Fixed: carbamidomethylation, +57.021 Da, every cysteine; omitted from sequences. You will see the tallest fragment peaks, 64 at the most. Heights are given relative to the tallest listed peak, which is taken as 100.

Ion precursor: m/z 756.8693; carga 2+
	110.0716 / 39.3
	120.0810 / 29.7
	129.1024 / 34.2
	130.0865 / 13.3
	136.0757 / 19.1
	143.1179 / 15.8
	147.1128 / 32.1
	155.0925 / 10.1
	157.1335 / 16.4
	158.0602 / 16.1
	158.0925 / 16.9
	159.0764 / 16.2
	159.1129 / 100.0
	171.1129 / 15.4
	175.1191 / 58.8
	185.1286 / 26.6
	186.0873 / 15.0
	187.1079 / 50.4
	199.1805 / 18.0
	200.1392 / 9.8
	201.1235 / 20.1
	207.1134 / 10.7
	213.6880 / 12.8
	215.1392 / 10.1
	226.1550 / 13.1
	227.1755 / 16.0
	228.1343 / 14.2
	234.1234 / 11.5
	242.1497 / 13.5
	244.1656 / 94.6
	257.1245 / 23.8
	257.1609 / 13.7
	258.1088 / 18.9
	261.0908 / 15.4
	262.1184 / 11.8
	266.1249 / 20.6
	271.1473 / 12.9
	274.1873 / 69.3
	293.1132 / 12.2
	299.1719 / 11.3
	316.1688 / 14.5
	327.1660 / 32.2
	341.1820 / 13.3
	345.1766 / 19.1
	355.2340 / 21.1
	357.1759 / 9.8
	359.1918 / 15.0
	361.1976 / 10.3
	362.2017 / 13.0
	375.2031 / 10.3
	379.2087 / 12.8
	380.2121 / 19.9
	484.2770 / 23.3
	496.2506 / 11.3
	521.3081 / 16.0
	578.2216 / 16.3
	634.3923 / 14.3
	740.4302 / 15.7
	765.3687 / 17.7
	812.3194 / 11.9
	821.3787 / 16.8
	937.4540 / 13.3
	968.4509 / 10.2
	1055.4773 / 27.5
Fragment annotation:
159.11  a(2)
244.17  y(2)
187.11  b(2)
129.10  y(1)-H2O
327.17  b(4)-H2O
147.11  y(1)
120.08  imm F
1055.48  y(9)
345.18  b(4)
821.38  y(7)
359.19  y(3)
130.09  y(1)-NH3
341.18  y(3)-H2O
226.16  y(2)-H2O
968.45  y(8)
Top candidate: SVTGISFSNNFDPK - very high
Chemical formula: C67H101N17O23
Theoretical neutral mass: 1511.7256 Da
Mass error: -1.0 ppm
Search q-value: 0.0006
Protein: Pyrroline-5-carboxylate reductase (proC, Q99TZ0)
Location: 128-141
Organism: Staphylococcus aureus
Specificity: one end was not made by the enzyme

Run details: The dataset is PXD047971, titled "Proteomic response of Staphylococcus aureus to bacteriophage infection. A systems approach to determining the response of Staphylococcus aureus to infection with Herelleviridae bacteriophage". Sample species: Staphylococcus aureus. Sample conditions: strain: SA191REV (sequence type 239); material: cells; medium: LB. Cleavage enzyme: trypsin. The data come from Q Exactive HF.